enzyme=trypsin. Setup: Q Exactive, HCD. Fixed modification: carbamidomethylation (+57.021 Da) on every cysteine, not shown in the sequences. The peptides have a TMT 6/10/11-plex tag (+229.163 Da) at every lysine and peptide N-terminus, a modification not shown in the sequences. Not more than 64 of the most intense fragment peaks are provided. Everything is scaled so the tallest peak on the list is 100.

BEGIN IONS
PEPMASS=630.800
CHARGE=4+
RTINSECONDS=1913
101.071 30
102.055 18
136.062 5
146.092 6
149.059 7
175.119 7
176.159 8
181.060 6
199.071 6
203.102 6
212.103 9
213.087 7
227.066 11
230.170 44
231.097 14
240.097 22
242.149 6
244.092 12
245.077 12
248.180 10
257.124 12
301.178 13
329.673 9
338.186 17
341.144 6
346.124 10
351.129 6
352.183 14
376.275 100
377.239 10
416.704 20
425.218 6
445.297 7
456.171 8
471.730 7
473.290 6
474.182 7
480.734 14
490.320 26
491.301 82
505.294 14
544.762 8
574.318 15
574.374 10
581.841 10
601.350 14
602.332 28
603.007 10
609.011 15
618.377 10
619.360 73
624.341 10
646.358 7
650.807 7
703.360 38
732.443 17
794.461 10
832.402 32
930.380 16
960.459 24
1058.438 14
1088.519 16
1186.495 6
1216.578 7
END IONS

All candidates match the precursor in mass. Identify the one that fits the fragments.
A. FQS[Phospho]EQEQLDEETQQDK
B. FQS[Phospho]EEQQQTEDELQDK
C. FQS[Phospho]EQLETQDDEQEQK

Answer: B
Count of matched b and y ions: 7 for A, 9 for B and 3 for C.

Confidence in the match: highly likely, 90%
Interpreted peaks: 101.071 (imm Q); 102.055 (imm E); 203.102 (TE-CO internal); 213.087 (TE-H2O internal); 227.066 (ED-H2O internal); 230.170 (intact tag); 231.097 (TE internal); 242.149 (LQ internal); 244.092 (QD internal); 245.077 (ED internal); 257.124 (QQ internal); 301.178 (y3-H2O++); 346.124 (TED internal); 376.275 (y1); 377.239 (b1); 473.290 (y2-H2O); 474.182 (QTED internal); 491.301 (y2); 505.294 (b2); 544.762 (y7-NH3++); 574.318 (b3-H3PO4); 601.350 (y3-H2O); 602.332 (y3-NH3); 619.360 (y3); 703.360 (b4-H3PO4); 732.443 (y4); 832.402 (b5-H3PO4); 930.380 (b5); 960.459 (b6-H3PO4); 1058.438 (b6); 1088.519 (b7-H3PO4); 1186.495 (b7); 1216.578 (b8-H3PO4)